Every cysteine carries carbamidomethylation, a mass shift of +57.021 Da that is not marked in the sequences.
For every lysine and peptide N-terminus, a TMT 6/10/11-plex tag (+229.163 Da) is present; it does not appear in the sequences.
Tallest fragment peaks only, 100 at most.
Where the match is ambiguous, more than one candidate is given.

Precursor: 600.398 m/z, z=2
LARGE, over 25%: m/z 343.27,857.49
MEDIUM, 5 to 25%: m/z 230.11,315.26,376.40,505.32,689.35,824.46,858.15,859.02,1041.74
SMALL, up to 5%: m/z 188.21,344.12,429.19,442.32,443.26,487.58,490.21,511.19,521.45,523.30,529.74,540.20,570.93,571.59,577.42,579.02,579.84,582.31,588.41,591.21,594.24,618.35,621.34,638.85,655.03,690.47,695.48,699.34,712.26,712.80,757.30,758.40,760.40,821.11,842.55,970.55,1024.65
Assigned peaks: 376.40 [y1 +K]; 505.32 [y2 +E]; 618.35 [y3 +L]; 689.35 [y4 +A]; 760.40 [y5 +A]; 857.49 [y6 +P]; 429.19 [y6++]; 343.27 [b1 +L]; 582.31 [b4 +PAA]; 824.46 [b6 +LE]; 315.26 [a1]; 690.47 [y4 13C]
Match: LPAALEK, probability 0.95
PTMs: only the fixed ones; Backbone bonds with an ion: 6 of 6; Precursor neutral mass: 1198.781 Da

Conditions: Species: Escherichia coli. Sample details: strain: DH5-alpha; material: cell lysate digest; medium: LB broth. Proteins were cut into peptides with trypsin. Peptides were fragmented with CID and the spectra were recorded on Orbitrap Fusion. Fragment tolerance: 0.5 m/z.